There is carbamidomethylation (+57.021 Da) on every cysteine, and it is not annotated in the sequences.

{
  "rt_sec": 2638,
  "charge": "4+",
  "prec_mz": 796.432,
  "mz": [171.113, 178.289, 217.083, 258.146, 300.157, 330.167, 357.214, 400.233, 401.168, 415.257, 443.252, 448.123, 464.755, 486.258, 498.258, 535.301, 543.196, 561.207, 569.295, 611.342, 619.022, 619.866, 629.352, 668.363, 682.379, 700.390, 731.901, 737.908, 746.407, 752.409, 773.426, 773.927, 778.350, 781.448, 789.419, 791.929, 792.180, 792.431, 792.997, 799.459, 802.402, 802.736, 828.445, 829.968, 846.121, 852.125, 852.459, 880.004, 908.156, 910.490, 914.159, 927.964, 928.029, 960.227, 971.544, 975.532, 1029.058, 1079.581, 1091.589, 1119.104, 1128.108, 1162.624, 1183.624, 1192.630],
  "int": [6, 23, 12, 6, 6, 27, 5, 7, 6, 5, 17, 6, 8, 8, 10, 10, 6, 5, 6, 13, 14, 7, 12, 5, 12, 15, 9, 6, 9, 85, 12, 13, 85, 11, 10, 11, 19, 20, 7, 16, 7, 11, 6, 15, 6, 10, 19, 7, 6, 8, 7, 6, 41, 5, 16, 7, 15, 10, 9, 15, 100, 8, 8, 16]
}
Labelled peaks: 171.113 [int(VA)]; 217.083 [b2]; 258.146 [int(SVA)]; 300.157 [int(AVE)]; 330.167 [b3]; 357.214 [int(SVAV)]; 401.168 [int(PTDS)]; 415.257 [a4]; 443.252 [b4]; 535.301 [y5]; 611.342 [b6-H2O]; 619.022 [y18+++]; 629.352 [b6]; 682.379 [b7-H2O]; 700.390 [b7]; 737.908 [y14++]; 752.409 [y22+++]; 773.426 [y15++]; 773.927 [y15++ M+1]; 781.448 [b8-H2O]; 791.929 [precursor-H2O++++]; 792.180 [precursor-NH3++++]; 792.431 [precursor-NH3++++ M+1]; 799.459 [b8]; 828.445 [y24+++]; 829.968 [y16++]; 852.125 [y25+++]; 852.459 [y25+++ M+1]; 910.490 [b9-H2O]; 914.159 [y27+++]; 928.029 [y18++]; 971.544 [y19++]; 1029.058 [y20++]; 1079.581 [y21++]; 1091.589 [y10]; 1119.104 [y22-H2O++]; 1128.108 [y22++]; 1162.624 [y11]; 1183.624 [y23-H2O++]; 1192.630 [y23++]
Peptide call: TDLISVAVEPTDSPVIAQALAGEEIKPGPHK (confidence 99%)
Molecular formula: C141H232N36O47
Monoisotopic mass: 3181.6871 Da
Explained intensity: 71%
Backbone bonds with an ion: 17 of 30
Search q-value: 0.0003
Protein match: Cysteine synthase A (cysK, P0ABK6)
Measured neutral mass: 3181.699 Da

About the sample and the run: Biological source: Escherichia coli. Sample conditions: fraction: peptide SEC fraction 5. The enzyme used for digestion was trypsin. Acquired on Orbitrap Fusion Lumos with HCD.